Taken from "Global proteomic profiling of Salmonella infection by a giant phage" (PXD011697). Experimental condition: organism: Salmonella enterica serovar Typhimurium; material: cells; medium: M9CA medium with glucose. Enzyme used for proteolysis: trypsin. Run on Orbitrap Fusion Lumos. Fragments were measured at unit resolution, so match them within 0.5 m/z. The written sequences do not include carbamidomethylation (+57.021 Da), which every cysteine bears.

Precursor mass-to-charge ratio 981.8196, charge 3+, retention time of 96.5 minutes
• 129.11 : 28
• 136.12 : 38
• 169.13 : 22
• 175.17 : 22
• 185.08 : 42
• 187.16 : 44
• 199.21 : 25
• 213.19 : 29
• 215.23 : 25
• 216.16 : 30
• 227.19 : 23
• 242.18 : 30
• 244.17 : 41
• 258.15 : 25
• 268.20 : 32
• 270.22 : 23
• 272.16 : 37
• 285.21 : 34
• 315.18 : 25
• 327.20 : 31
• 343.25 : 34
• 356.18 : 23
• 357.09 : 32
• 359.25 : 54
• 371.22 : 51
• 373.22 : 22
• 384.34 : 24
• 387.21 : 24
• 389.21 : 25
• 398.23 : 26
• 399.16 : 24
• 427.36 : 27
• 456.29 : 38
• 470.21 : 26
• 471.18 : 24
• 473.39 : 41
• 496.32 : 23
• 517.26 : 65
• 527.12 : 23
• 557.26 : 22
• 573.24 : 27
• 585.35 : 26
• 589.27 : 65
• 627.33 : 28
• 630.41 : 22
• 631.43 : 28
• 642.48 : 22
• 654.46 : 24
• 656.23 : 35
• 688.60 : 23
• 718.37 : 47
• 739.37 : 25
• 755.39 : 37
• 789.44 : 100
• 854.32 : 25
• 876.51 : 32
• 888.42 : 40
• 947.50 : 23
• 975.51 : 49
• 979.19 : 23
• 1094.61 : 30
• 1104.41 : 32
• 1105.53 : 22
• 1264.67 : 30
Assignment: GETTPAVVETAALSAAIQEESVAETESPR (99%)
Monoisotopic mass: 2942.4357 Da
Mass error: +0.4 ppm
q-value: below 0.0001
Observed mass: 2942.437 Da
Order taken from the database: G1-E2, P5-A6, E9-E19, T25-E26
Marked peaks:
• 129.11 : 28 [?]
• 136.12 : 38 [?]
• 169.13 : 22 [b(2)-H2O]
• 175.17 : 22 [y(1)]
• 185.08 : 42 [?]
• 187.16 : 44 [b(2)]
• 199.21 : 25 [?]
• 213.19 : 29 [?]
• 215.23 : 25 [?]
• 216.16 : 30 [?]
• 227.19 : 23 [?]
• 242.18 : 30 [?]
• 244.17 : 41 [?]
• 258.15 : 25 [?]
• 268.20 : 32 [?]
• 270.22 : 23 [?]
• 272.16 : 37 [y(2)]
• 285.21 : 34 [?]
• 315.18 : 25 [?]
• 327.20 : 31 [?]
• 343.25 : 34 [?]
• 356.18 : 23 [?]
• 357.09 : 32 [?]
• 359.25 : 54 [y(3)]
• 371.22 : 51 [?]
• 373.22 : 22 [?]
• 384.34 : 24 [?]
• 387.21 : 24 [?]
• 389.21 : 25 [b(4)]
• 398.23 : 26 [?]
• 399.16 : 24 [?]
• 427.36 : 27 [?]
• 456.29 : 38 [?]
• 470.21 : 26 [y(4)-H2O]
• 471.18 : 24 [?]
• 473.39 : 41 [?]
• 496.32 : 23 [?]
• 517.26 : 65 [?]
• 527.12 : 23 [?]
• 557.26 : 22 [b(6)]
• 573.24 : 27 [?]
• 585.35 : 26 [?]
• 589.27 : 65 [y(5)]
• 627.33 : 28 [?]
• 630.41 : 22 [?]
• 631.43 : 28 [?]
• 642.48 : 22 [?]
• 654.46 : 24 [?]
• 656.23 : 35 [b(7)]
• 688.60 : 23 [?]
• 718.37 : 47 [y(6)]
• 739.37 : 25 [?]
• 755.39 : 37 [b(8)]
• 789.44 : 100 [y(7)]
• 854.32 : 25 [?]
• 876.51 : 32 [?]
• 888.42 : 40 [y(8)]
• 947.50 : 23 [?]
• 975.51 : 49 [y(9)]
• 979.19 : 23 [?]
• 1094.61 : 30 [?]
• 1104.41 : 32 [y(10)]
• 1105.53 : 22 [y(10)+i]
• 1264.67 : 30 [?]